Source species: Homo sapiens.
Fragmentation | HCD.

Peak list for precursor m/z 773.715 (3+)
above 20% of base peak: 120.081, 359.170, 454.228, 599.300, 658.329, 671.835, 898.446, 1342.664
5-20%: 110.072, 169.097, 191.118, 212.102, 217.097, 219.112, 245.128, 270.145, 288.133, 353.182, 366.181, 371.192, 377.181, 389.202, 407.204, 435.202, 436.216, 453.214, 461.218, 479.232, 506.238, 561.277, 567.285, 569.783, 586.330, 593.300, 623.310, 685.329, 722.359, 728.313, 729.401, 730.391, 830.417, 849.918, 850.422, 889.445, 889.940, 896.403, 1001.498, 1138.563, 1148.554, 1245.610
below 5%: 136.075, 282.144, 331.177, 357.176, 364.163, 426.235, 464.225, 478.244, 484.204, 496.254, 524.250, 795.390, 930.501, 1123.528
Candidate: AFFSAPPSATPPPQQHPPGPGPH
P(correct): 0.99
Also possible: none in contention
Mods: none
Molecular formula: C108H151N29O29
Intensity explained: 65%
Protein: Protein PAT1 homolog 1 (PATL1, Q86TB9)
Protein positions: 317-339
Protein's organism: Homo sapiens
Residues the ladder does not order: A1-F2, P7-A9, P13-Q15, P20-H23
Peak identities: 110.07 = imm. H, 120.08 = imm. F, 169.10 = internal-AP, 191.12 = a2+, 212.10 = internal-GPG, 219.11 = b2+, 270.15 = internal-ATP, 282.14 = internal-PPS, 353.18 = internal-SAPP, 357.18 = internal-PSAT, 366.18 = b3+, 407.20 = y4+, 435.20 = b4-H2O+, 453.21 = b4+, 454.23 = internal-PPSAT, 464.23 = y5+, 496.25 = a5+, 506.24 = b5-H2O+, 524.25 = b5+, 561.28 = y6+, 623.31 = y12++, 658.33 = y7+, 671.84 = y13++, 722.36 = y14++, 795.39 = y8+, 849.92 = y17++, 850.42 = y17++ 13C, 889.45 = y18-H2O++, 889.94 = y18-NH3++, 898.45 = y18++, 1148.55 = y11+, 1245.61 = y12+, 1342.66 = y13+